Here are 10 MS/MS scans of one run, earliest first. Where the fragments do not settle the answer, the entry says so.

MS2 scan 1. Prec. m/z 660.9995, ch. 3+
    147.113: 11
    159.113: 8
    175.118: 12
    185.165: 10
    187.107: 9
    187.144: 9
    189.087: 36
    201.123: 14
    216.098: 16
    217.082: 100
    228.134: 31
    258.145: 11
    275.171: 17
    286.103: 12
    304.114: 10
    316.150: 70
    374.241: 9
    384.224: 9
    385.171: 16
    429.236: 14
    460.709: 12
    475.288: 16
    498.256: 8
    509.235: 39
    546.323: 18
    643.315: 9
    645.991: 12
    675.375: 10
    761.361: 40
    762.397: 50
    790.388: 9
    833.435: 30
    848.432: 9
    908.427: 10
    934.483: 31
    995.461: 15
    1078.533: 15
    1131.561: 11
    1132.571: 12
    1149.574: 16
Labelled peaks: 147.113 y1, 275.171 y2, 374.241 y3, 475.288 y4, 546.323 y5, 762.397 y7, 833.435 y8, 934.483 y9, 1149.574 y11, 217.082 b2, 316.150 b3, 429.236 b4, 258.145 y2-NH3, 1131.561 y11-H2O, 498.256 b5-H2O, 189.087 a2, 159.113 SV-CO internal, 187.107 SV internal, 201.123 IS internal, 216.098 SQ internal, 228.134 VQ internal, 286.103 SES-H2O internal, 304.114 SES internal, 1132.571 y11-H2O M+1
Peptide: SEVISESVSQTASEATVQK at M+1, 0.99
Mods: none
Calculated mass: 1978.9695 Da
Bonds covered: 12 of 18
Protein's organism: Psylliodes chrysocephalus

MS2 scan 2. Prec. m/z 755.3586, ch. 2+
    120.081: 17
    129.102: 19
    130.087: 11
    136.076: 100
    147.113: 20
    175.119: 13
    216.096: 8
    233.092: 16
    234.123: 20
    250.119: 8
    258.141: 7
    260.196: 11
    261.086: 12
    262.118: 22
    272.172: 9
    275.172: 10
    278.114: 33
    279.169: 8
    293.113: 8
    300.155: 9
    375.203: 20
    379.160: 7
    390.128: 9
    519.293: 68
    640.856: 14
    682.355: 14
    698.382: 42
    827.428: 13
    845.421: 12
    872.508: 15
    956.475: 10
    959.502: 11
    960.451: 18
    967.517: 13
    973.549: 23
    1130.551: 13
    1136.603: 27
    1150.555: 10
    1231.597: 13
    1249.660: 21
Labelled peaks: 147.113 y1, 275.172 y2, 519.293 y4, 682.355 y5, 845.421 y6, 960.451 y7, 1130.551 y9, 1231.597 y10, 278.114 b2, 379.160 b3, 129.102 y1-H2O, 130.087 y1-NH3, 261.086 b2-NH3, 250.119 a2, 216.096 NT internal, 120.081 imm(F), 136.076 imm(Y)
Peptide: YNTGLDYYPFQK at M+1, 0.99
Mods: none
Calculated mass: 1507.6983 Da
Bonds covered: 8 of 11
Protein's organism: Psylliodes chrysocephalus

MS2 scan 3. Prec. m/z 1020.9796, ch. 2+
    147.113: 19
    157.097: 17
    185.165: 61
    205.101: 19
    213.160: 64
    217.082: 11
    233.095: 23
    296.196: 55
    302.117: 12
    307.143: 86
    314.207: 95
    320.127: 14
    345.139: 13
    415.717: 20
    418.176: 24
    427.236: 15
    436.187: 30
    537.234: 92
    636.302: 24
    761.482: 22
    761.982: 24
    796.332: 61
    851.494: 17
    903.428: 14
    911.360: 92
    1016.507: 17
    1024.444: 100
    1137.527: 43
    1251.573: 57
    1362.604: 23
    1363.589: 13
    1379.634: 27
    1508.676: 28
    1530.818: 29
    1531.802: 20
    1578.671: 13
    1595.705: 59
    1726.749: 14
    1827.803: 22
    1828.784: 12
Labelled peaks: 147.113 y1, 307.143 y2, 436.187 y3, 537.234 y4, 636.302 y5, 796.332 y6, 911.360 y7, 1024.444 y8, 1137.527 y9, 1251.573 y10, 1379.634 y11, 1508.676 y12, 1595.705 y13, 1726.749 y14, 1827.803 y15, 213.160 b2, 314.207 b3, 903.428 b8, 1016.507 b9, 418.176 y3-H2O, 1362.604 y11-NH3, 1578.671 y13-NH3, 296.196 b3-H2O, 427.236 b4-H2O, 185.165 a2, 205.101 TM-CO internal, 217.082 SE internal, 233.095 TM internal, 302.117 TMS-H2O internal, 320.127 TMS internal, 345.139 SEQ internal
Peptide: LVTMSEQNLLDC(cam)VTEC(cam)K at M+1, 0.99
Mods: carbamidomethylation on C12 and carbamidomethylation on C16
Calculated mass: 2038.9373 Da
Bonds covered: 15 of 16
Protein's organism: Psylliodes chrysocephalus

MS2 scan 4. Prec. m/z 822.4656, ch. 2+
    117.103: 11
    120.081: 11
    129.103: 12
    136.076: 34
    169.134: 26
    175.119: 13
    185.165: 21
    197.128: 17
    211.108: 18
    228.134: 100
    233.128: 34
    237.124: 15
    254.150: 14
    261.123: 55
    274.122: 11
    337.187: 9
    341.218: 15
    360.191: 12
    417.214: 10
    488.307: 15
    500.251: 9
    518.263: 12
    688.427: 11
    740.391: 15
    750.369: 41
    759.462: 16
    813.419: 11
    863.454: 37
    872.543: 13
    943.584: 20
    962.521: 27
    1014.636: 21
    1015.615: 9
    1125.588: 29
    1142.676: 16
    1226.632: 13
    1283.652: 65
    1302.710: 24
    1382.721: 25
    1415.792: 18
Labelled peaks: 488.307 y4, 688.427 y6, 759.462 y7, 872.543 y8, 943.584 y9, 1142.676 y11, 1302.710 y12, 1415.792 y13, 228.134 b2, 341.218 b3, 129.103 y1-H2O, 211.108 b2-NH3
Peptide: VQIC(cam)QAALATVLLDK at M+1, 0.99
Mods: carbamidomethylation on C4
Calculated mass: 1641.9124 Da
Bonds covered: 8 of 14
Protein's organism: Psylliodes chrysocephalus

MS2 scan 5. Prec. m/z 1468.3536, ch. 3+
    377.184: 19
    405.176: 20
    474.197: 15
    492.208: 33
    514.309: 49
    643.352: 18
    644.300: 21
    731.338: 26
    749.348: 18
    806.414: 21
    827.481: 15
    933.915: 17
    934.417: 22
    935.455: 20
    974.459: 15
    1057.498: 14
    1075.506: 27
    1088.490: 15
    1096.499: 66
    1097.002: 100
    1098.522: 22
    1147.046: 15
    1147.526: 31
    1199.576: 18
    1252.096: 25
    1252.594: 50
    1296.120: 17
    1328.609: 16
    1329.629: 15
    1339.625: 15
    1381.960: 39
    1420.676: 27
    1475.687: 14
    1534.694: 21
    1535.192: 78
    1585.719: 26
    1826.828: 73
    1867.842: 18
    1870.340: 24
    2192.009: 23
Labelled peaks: 514.309 y4, 643.352 y5, 806.414 y6, 935.455 y7, 1098.522 y8, 1199.576 y9, 1328.609 y10, 1475.687 y11, 1867.842 y14, 934.417 y14++, 1097.002 y17++, 1147.526 y18++, 1252.594 y20++, 1296.120 y21++, 1339.625 y22++, 1535.192 y25++, 1585.719 y26++, 1826.828 y32++, 1870.340 y33++, 1381.960 y37+++, 749.348 b8, 1088.490 y17-NH3++, 644.300 b7-H2O, 731.338 b8-H2O, 405.176 PSGY internal, 492.208 PSGYS internal
Peptide: GSIPSGYSPGGSALTPMYSSPLTPIDN(deam)NYFETYEYEPNRK at M+2, 0.45 / GSIPSGYSPGGSALTPMYSSPLTPIDNN(deam)YFETYEYEPNRK at M+2, 0.40
Protein's organism: Psylliodes chrysocephalus

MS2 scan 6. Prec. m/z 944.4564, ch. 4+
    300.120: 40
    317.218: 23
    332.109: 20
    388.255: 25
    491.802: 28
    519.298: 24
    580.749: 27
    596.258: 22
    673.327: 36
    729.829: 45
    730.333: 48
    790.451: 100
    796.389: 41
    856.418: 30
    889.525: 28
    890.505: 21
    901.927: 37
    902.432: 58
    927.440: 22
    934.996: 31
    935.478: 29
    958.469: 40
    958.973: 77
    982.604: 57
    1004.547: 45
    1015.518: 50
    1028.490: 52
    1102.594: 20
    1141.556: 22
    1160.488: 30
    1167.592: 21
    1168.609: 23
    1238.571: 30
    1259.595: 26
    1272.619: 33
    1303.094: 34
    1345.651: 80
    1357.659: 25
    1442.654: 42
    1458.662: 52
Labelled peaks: 317.218 y3, 388.255 y4, 519.298 y5, 790.451 y8, 889.525 y9, 1004.547 y10, 1167.592 y11, 1238.571 b21++, 1303.094 b22++, 730.333 b12-H2O++, 332.109 SDE internal
Peptide: LNDQDPYHHPFINPDLLSDEDEYDVGTLMAGIK at M+3, 0.85
Mods: none
Calculated mass: 3770.7410 Da
Bonds covered: 8 of 32
Protein's organism: Psylliodes chrysocephalus

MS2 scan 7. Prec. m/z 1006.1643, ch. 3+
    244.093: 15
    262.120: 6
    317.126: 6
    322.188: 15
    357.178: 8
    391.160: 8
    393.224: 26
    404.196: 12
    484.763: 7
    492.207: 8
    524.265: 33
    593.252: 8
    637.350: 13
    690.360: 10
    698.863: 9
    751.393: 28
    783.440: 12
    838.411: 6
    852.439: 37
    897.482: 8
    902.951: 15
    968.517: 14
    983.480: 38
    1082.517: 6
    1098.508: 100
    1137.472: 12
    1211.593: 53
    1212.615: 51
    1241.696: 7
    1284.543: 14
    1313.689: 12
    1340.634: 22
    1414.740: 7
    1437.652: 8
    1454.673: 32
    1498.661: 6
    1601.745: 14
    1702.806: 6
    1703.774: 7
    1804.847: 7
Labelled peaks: 322.188 y2, 393.224 y3, 524.265 y4, 637.350 y5, 751.393 y6, 852.439 y7, 983.480 y8, 1098.508 y9, 1211.593 y10, 1340.634 y11, 1454.673 y12, 1601.745 y13, 1702.806 y14, 783.440 b7, 897.482 b8, 968.517 b9, 484.763 b9++, 1313.689 b12, 1414.740 b13, 902.951 b16++, 1082.517 b19++, 1437.652 y12-NH3, 698.863 b13-H2O++, 244.093 NE internal, 262.120 FN internal, 317.126 NAM internal, 357.178 NEI internal, 391.160 FNE internal, 492.207 TFNE internal
Peptide: LKEAQNVNAMLTTFNEIDMTNIMAFR at M+1, 0.99
Mods: none
Calculated mass: 3014.4664 Da
Bonds covered: 16 of 25
Protein's organism: Psylliodes chrysocephalus

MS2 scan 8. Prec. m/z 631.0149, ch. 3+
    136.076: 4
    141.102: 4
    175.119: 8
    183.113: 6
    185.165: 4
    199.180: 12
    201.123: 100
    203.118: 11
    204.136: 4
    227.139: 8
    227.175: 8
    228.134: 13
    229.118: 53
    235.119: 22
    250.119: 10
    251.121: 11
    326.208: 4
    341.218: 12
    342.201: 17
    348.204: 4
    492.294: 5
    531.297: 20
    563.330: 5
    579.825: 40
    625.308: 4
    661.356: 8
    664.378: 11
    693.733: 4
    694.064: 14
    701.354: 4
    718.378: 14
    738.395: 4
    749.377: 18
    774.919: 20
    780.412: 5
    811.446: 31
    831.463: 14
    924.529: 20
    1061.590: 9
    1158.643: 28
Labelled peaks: 175.119 y1, 492.294 y4, 563.330 y5, 664.378 y6, 811.446 y7, 924.529 y8, 1061.590 y9, 531.297 y9++, 1158.643 y10, 579.825 y10++, 661.356 y11++, 718.378 y12++, 774.919 y13++, 831.463 y14++, 229.118 b2, 342.201 b3, 201.123 a2, 199.180 LL-CO internal, 227.175 LL internal, 228.134 LN internal, 235.119 PH internal, 341.218 LLN internal, 348.204 PHI internal, 136.076 imm(Y)
Peptide: DLLLNYPHIFTAGLFR at M+1, 0.99
Mods: none
Calculated mass: 1889.0200 Da
Bonds covered: 12 of 15
Protein's organism: Psylliodes chrysocephalus

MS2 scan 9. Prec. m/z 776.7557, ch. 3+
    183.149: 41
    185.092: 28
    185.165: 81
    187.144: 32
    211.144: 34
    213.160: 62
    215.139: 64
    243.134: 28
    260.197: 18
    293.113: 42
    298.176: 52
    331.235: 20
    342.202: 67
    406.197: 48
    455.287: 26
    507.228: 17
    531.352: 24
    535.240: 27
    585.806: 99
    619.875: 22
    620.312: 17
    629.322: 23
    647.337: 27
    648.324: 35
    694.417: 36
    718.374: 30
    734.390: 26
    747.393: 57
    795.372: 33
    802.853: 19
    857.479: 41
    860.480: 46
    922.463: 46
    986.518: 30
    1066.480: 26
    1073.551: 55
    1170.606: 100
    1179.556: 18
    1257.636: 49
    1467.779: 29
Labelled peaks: 260.197 y2, 331.235 y3, 531.352 y5, 694.417 y6, 857.479 y7, 986.518 y8, 1073.551 y9, 1170.606 y10, 585.806 y10++, 1257.636 y11, 629.322 y11++, 1467.779 y13, 734.390 y13++, 213.160 b2, 342.202 b3, 455.287 b4, 747.393 b6, 860.480 b7, 620.312 y11-H2O++, 185.165 a2, 183.149 LP-CO internal, 185.092 SP internal, 211.144 LP internal, 215.139 EI-CO internal, 243.134 EI internal, 293.113 YE internal, 298.176 PLS internal, 406.197 EIY internal, 535.240 EIYE internal
Peptide: LVEIYELPLSPSEYYSLALK at M+1, 0.99
Mods: none
Calculated mass: 2326.2348 Da
Bonds covered: 14 of 19
Protein's organism: Psylliodes chrysocephalus

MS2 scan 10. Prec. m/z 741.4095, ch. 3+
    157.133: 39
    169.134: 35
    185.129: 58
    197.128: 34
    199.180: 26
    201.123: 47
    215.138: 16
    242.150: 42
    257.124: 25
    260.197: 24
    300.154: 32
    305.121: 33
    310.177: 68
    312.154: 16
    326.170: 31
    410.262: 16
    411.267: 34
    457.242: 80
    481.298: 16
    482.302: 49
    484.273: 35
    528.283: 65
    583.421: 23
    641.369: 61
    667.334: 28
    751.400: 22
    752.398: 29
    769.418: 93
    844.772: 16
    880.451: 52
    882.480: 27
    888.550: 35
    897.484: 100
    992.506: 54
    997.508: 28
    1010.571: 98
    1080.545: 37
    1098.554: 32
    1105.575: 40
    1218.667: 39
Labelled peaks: 310.177 y2, 457.242 y3, 528.283 y4, 641.369 y5, 897.484 y7, 1010.571 y8, 185.129 b2, 484.273 b5, 769.418 b8, 882.480 b9, 997.508 b10, 1098.554 b11, 752.398 y6-NH3, 880.451 y7-NH3, 751.400 b8-H2O, 1080.545 b11-H2O, 157.133 a2, 197.128 TL-H2O internal, 215.138 TL internal, 242.150 LQ internal, 257.124 QQ internal, 300.154 LGE internal
Peptide: LALGEIDGIDTLLQQLAFYK at M+1, 0.99
Mods: none
Calculated mass: 2220.2042 Da
Bonds covered: 12 of 19
Protein's organism: Psylliodes chrysocephalus

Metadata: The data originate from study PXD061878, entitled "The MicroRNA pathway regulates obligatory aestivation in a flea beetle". The sample originates from Psylliodes chrysocephalus. Sample details: material: whole body, adult females (pool of 4). Peptides were produced with trypsin as the protease. The spectra come from Q Exactive, and fragmentation was by HCD.